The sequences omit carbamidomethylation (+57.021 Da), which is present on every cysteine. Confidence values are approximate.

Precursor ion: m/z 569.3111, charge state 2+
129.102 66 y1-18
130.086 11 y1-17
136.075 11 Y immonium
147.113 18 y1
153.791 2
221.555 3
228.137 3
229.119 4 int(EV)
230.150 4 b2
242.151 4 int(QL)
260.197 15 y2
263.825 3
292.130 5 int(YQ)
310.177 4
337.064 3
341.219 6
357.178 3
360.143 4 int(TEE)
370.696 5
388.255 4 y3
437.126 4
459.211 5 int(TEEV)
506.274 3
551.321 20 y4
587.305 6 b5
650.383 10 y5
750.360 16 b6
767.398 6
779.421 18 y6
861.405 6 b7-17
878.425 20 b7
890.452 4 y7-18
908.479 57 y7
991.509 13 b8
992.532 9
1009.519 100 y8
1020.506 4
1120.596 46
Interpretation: KTEEVYQLK (prob. 99%)
Modifications: none
Formula: C51H84N12O17
Precursor mass error: -0.1 ppm
Explained intensity: 80%
Bonds covered: 8 of 8
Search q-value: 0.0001
Organism: Trichoplusia ni
Residues whose order the peaks leave open: none

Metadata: Organisms in this study: Spodoptera frugiperda and Trichoplusia ni. Conditions of this sample: strain: High Five; material: cells; extract: tryptic peptides, high pH reversed-phase prefractionated; method: MaxQuant Andromeda peak list, HCD FTMS. For digestion, trypsin was used. The software merged each recognised isotope cluster into one peak at charge 1.